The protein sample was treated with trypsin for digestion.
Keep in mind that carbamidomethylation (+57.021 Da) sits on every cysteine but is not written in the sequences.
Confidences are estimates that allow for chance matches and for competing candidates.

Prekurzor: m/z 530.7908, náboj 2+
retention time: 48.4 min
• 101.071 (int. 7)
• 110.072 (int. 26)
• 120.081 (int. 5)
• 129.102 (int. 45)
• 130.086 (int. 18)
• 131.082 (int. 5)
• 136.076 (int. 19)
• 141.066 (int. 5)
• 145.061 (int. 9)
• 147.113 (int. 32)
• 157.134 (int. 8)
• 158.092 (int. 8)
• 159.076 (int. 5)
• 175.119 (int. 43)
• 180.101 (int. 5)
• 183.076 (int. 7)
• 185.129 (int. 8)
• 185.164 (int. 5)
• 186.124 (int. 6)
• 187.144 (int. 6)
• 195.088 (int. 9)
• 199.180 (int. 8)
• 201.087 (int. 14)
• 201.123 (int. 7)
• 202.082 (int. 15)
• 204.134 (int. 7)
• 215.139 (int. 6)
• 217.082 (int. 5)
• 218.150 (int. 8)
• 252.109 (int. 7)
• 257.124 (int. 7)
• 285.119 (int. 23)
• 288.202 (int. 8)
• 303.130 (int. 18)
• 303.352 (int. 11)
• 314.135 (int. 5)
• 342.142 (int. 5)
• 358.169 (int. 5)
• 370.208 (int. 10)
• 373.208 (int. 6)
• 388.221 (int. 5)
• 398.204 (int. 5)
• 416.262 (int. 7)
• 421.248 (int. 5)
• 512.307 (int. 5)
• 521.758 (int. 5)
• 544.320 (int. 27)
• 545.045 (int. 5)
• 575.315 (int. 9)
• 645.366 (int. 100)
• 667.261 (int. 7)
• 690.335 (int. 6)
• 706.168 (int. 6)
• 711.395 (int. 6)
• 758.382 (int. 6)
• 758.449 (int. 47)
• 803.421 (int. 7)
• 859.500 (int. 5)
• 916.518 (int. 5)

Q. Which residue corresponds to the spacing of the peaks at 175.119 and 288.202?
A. It works out to 113.083, which fits leucine or isoleucine (L/I) (residue mass 113.084).

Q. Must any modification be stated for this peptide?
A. No modifications to list.

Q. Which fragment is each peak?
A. 175.119 y1, 288.202 y2, 416.262 y3, 544.320 y4, 645.366 y5, 758.449 y6, 859.500 y7, 916.518 y8, 145.061 b2, 202.082 b3, 303.130 b4, 158.092 y1-NH3, 421.248 y7-H2O 2+, 285.119 b4-H2O, 398.204 b5-H2O, 131.082 int(GT-CO), 141.066 int(GT-H2O), 159.076 int(GT), 187.144 int(TI-CO), 215.139 int(TI), 257.124 int(QQ), 358.169 int(TQQ), 370.208 int(QQL), 373.208 int(GTIT), 101.071 immonium Q

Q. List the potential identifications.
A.
1. SGGTITQQLR	0.99